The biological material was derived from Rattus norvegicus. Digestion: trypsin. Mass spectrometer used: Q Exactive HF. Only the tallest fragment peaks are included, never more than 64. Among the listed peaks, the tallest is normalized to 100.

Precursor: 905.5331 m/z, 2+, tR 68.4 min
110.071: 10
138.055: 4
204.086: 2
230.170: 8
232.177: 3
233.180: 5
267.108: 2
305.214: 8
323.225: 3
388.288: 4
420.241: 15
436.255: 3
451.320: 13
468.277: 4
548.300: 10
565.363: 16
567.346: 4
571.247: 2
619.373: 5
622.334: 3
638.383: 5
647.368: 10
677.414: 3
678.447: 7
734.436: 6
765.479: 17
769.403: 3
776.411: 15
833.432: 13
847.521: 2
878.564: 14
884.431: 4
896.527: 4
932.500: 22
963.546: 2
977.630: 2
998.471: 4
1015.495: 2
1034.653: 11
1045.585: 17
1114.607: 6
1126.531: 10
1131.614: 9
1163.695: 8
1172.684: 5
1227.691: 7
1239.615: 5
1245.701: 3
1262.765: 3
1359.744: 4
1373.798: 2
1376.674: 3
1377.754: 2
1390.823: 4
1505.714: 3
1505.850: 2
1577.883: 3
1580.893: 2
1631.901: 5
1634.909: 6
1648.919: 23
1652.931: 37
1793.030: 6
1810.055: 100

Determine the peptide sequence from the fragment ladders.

Neutral precursor mass: 1809.052 Da, from m/z 905.5331 at charge 2+.

y ions in order from the C-terminus, measured from water plus a proton (19.018):
y1 451.320: +432.302 = K(+304.21)
y2 565.363: +114.043 = N
y3 678.447: +113.084 = L/I
y4 765.479: +87.032 = S
y5 878.564: +113.085 = L/I
y6 977.630: +99.066 = V
y7 1034.653: +57.023 = G
y8 1163.695: +129.042 = E
y9 1262.765: +99.070 = V
y10 1390.823: +128.058 = Q
Last y ion to whole peptide (MH+): 419.24 = D with the terminal +304.21

b ladder from the N-terminus, baseline proton = 1.007:
b1 420.241: +419.234 = D with the terminal +304.21
b2 548.300: +128.059 = Q
b3 647.368: +99.068 = V
b4 776.411: +129.043 = E
b5 833.432: +57.021 = G
b6 932.500: +99.068 = V
b7 1045.585: +113.085 = L/I
b9 1245.701: +200.116 = possibly L/I + S, or T + V (order not shown)
b10 1359.744: +114.043 = N
Delta (MH+ - H2O - last b): 432.30 = K(+304.21)

The spectrum is assigned to [+304.2071]-DQVEGVLSINK[+304.2071], calculated mass 1809.049 Da. Caveat: nothing in these steps tells L from I.

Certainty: near certain, 99%
Matched peaks:
305.21,intact tag
420.24,b1
451.32,y1
548.30,b2
565.36,y2
619.37,a3
647.37,b3
678.45,y3
765.48,y4
776.41,b4
833.43,b5
878.56,y5
896.53,p-H2O^2
932.50,b6
977.63,y6
1034.65,y7
1045.59,b7
1114.61,b8-H2O
1163.70,y8
1227.69,b9-H2O
1245.70,b9
1262.77,y9
1359.74,b10
1373.80,y10-NH3
1390.82,y10
1810.06,p